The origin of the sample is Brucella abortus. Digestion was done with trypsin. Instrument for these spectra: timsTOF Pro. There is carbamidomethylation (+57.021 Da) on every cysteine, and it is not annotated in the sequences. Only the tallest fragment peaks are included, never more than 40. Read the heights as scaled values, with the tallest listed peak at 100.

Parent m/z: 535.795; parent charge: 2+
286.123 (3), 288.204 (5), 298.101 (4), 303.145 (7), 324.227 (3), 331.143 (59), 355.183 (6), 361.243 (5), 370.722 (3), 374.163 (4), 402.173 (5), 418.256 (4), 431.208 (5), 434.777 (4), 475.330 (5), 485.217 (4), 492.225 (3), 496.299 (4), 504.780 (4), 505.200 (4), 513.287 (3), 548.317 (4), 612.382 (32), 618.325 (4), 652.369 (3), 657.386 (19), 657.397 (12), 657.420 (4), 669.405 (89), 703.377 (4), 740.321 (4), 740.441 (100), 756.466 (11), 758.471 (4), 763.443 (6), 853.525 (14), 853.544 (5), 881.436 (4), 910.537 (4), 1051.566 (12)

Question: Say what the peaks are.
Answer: 740.441 = y7; 669.405 = y6; 331.143 = b3; 612.382 = y5; 853.525 = y8; 303.145 = a3; 288.204 = y2; 910.537 = y9; 652.369 = y6-NH3; 370.722 = y7++

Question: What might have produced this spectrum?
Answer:
1. CGLAGPLNLR | 0.99